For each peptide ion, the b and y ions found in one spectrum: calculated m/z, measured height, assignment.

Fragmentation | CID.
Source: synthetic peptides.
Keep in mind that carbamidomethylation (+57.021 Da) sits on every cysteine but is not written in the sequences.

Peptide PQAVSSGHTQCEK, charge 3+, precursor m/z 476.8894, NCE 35
602.275,10000 y11^2
665.292,2311 y5
666.304,2246 y12^2
566.756,2023 y10^2
517.222,1564 y9^2
226.119,1241 b2
433.212,887 b9^2
641.778,681 b12^2
564.245,619 y4
382.688,586 b8^2
577.256,553 b11^2
401.679,543 y6^2
570.288,462 b6
297.156,362 b3
396.224,331 b4
436.186,306 y3
627.310,303 b7
497.241,271 b10^2
802.351,184 y6
1033.437,163 y9
276.155,135 y2
430.190,117 y7^2
147.113,101 y1
282.626,81 y4^2
859.373,77 y7
333.150,39 y5^2
764.369,37 b8
946.405,33 y8
993.475,26 b10
865.416,20 b9
1132.505,16 y10

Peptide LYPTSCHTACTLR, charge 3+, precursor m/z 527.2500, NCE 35
652.298,10000 y11^2
277.155,1127 b2
429.716,454 y7^2
509.731,108 y8^2
553.247,85 y9^2
603.771,68 y10^2
733.829,50 y12^2
516.234,31 b9^2
549.281,22 y4
596.250,21 b10^2
475.255,18 b4
703.316,16 b12^2
562.287,15 b5
361.187,13 y6^2
620.318,13 y5
721.366,13 y6
374.207,12 b3
175.119,12 y1
389.251,9 y3
275.144,7 y4^2
722.318,7 b6
859.377,7 b7
858.425,6 y7
288.203,5 y2
195.129,2 y3^2
1018.456,1 y8
1105.488,1 y9

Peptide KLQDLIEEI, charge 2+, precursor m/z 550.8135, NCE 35
485.266,10000 b8^2
485.272,10000 b4
711.440,3164 b6
616.355,2769 y5
969.525,2275 b8
972.525,1658 y8
840.483,1575 b7
390.187,1545 y3
243.140,1290 b4^2
503.271,1086 y4
598.356,801 b5
370.245,764 b3
261.145,751 y2
859.441,562 y7
731.382,474 y6
242.186,424 b2
356.224,246 b6^2

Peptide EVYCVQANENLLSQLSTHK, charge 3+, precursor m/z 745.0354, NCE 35
791.913,10000 y14^2
841.447,6016 y15^2
727.884,4802 y13^2
1002.994,3950 y17^2
921.462,3242 y16^2
692.365,1252 y12^2
651.281,451 b5
1052.528,366 y18^2
635.344,352 y11^2
913.510,296 y8
392.182,242 b3
713.394,231 y6
552.212,202 b4
229.118,161 b2
472.251,144 y4
585.336,141 y5
850.376,138 b7
457.259,114 y8^2
400.717,103 y7^2
284.172,91 y2
800.426,90 y7
570.822,74 y10^2
779.339,73 b6
1093.462,72 b9
357.201,39 y6^2
385.219,27 y3
293.171,23 y5^2
964.419,22 b8
1207.505,10 b10
1026.594,6 y9
1269.680,5 y11

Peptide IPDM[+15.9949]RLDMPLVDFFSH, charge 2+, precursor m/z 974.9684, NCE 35
812.387,10000 y13^2
869.900,4580 y14^2
857.419,4272 b7
1092.518,4006 y9
780.383,3420 b13^2
537.246,3018 y4
1412.691,2803 b12
652.273,2766 y5
1297.664,2312 b11
988.459,2174 b8
961.478,2054 y8
751.341,1030 y6
1706.828,1013 b14
1793.860,930 b15
706.849,820 b12^2
1559.760,770 b13
918.426,746 y15^2
897.434,742 b15^2
1198.596,711 b10
390.177,609 y3
1207.545,455 y10
742.392,373 b6
853.918,332 b14^2
1320.629,322 y11
864.425,266 y7
1085.512,236 b9
629.308,215 b5
649.336,143 b11^2
1623.766,120 y13
543.260,98 b9^2
473.206,79 b4
326.171,77 b3
1476.730,53 y12
1738.793,52 y14
604.276,47 y10^2
494.733,23 b8^2
481.243,13 y8^2
546.763,6 y9^2

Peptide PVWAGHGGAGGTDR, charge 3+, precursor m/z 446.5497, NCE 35
571.260,10000 y12^2
620.794,1305 y13^2
197.128,806 b2
478.221,767 y11^2
690.317,649 y8
324.666,479 b6^2
505.237,365 y5
414.191,293 y9^2
417.206,237 b9^2
582.265,206 b13^2
633.295,204 y7
353.177,197 b7^2
576.274,190 y6
383.208,175 b3
175.119,164 y1
381.688,155 b8^2
454.245,71 b4
884.397,68 y10
511.266,67 b5
648.325,63 b6
345.662,38 y8^2
391.194,23 y3
288.640,21 y6^2
474.228,20 b11^2
762.368,18 b8
833.405,12 b9
827.375,11 y9
955.434,11 y11
290.146,9 y2
253.122,8 y5^2
196.100,6 y3^2
705.347,4 b7
890.427,4 b10
947.448,1 b11

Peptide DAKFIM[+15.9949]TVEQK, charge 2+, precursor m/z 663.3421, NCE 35
605.829,10000 y10^2
1011.518,7783 y8
570.310,6021 y9^2
864.450,5532 y7
751.365,3613 y6
462.235,3369 b4
575.319,2360 b5
1051.513,1968 b9
604.330,1788 y5
275.171,1240 y2
922.470,1118 b8
404.214,888 y3
315.166,879 b3
722.354,855 b6
1179.571,797 b10
503.282,631 y4
590.289,370 b10^2
823.402,313 b7
1139.613,175 y9
526.260,118 b9^2
461.739,102 b8^2
506.263,51 y8^2
288.163,40 b5^2
376.186,26 y6^2
187.071,9 b2

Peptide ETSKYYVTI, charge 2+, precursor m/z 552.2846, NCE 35
233.150,10000 y2
871.420,4878 b7
486.737,3030 b8^2
972.467,2140 b8
332.218,1624 y3
873.472,1532 y7
495.281,1339 y4
658.345,1277 y5
772.351,615 b6
609.288,306 b5
446.225,274 b4
231.098,263 b2
436.213,232 b7^2
786.440,218 y6
437.239,182 y7^2
974.519,98 y8
318.130,59 b3
305.148,24 b5^2

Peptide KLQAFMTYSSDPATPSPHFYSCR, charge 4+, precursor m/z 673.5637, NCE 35
710.327,10000 y12^2
473.887,3464 y12^3
636.800,2739 b11^2
854.873,1628 y15^2
855.051,1628 y22^3
575.759,1189 y9^2
811.357,1082 y14^2
661.801,935 y11^2
626.282,930 y10^2
588.350,908 b5
767.841,889 y13^2
820.439,672 b7
483.716,611 y7^2
983.502,571 b8
527.232,530 y8^2
1272.593,529 b11
653.980,475 b18^3
719.391,467 b6
535.771,437 b9^2
512.230,421 y13^3
685.326,419 b12^2
750.991,370 y19^3
936.404,359 y16^2
579.287,357 b10^2
720.845,332 b13^2
624.605,331 y16^3
585.245,290 y4
541.240,285 y14^3
441.282,242 b4
441.536,242 y11^3
370.245,215 b3
703.003,206 b19^3
771.369,199 b14^2
869.372,199 y6
732.313,161 y5
492.255,161 b8^2
410.723,151 b7^2
290.462,151 y6^3
757.358,142 b20^3
1157.566,141 b10
1070.534,130 b9
839.712,126 b22^3
242.186,119 b2
435.190,113 y6^2
774.670,108 y20^3
819.895,99 b15^2
1150.510,93 y9
360.199,72 b6^2
1135.533,72 b20^2
966.425,68 y7
422.182,64 y3
384.175,61 y9^3
1053.457,59 y8
294.679,51 b5^2
366.660,35 y5^2
980.467,24 b18^2
1125.983,17 y19^2
221.145,17 b4^2
293.126,15 y4^2
1369.646,5 b12

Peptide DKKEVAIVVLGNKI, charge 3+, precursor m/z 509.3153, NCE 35
431.261,10000 y4
697.922,6792 b13^2
548.342,5918 b10^2
442.266,4780 b8^2
544.345,4529 y5
643.414,4182 y6
491.800,4160 b9^2
501.267,1377 b4
428.287,1311 y8^2
784.456,1307 b7
883.525,991 b8
322.211,936 y6^2
742.482,921 y7
392.732,769 b7^2
371.745,691 y7^2
372.224,691 b3
671.372,578 b6
576.853,561 b11^2
600.335,531 b5
577.861,528 y11^2
982.593,450 b9
374.240,415 y3
244.129,262 b2
272.676,255 y5^2
260.197,209 y2
336.190,121 b6^2
513.340,80 y10^2
216.134,79 y4^2
855.566,60 y8
251.137,48 b4^2
926.603,21 y9
1095.677,7 b10
1266.742,6 b12
1152.699,5 b11
1025.672,5 y10
1154.714,2 y11

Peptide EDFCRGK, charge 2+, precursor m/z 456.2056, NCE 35
334.171,10000 y5^2
391.684,6387 y6^2
392.145,6387 b3
667.334,2944 y5
360.235,2209 y3
520.266,2172 y4
383.153,1792 b6^2
765.298,1693 b6
552.176,1495 b4
245.077,1448 b2
147.113,1226 y1
782.361,777 y6
204.134,699 y2
708.277,399 b5